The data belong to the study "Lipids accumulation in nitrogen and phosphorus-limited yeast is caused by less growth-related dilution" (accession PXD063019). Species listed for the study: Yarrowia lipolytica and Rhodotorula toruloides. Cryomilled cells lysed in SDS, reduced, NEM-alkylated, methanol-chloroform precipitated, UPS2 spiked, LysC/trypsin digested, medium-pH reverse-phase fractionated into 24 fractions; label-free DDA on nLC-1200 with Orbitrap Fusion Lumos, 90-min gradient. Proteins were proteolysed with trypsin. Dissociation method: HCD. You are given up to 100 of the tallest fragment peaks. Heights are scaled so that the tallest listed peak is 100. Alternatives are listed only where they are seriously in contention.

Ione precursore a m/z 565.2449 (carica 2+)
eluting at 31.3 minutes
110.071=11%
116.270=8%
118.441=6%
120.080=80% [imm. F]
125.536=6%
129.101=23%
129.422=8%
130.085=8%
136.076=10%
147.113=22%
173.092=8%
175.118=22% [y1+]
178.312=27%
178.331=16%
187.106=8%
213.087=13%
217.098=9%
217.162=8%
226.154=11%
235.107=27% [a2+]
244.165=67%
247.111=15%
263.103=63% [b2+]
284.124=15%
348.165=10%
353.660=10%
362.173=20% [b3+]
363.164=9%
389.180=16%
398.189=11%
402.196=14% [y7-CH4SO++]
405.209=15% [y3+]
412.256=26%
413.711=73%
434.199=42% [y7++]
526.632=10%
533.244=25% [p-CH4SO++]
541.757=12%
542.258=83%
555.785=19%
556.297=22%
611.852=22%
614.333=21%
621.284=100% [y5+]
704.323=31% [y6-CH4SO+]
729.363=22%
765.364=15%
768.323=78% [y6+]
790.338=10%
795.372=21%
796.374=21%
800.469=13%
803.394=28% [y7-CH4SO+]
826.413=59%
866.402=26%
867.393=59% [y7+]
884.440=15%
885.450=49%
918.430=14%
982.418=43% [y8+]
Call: FDVM(ox)SETER [99%]
Mods: oxidation on M4
Chemical formula: C46H72N12O19S
Precursor error: -0.4 ppm
Matched intensity: 42%
Bonds covered: 6 of 8
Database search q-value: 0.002
From protein: FGENESH: predicted gene_16.117 protein (SEY1, A0A0K3CRV0)
Measured neutral mass: 1128.475 Da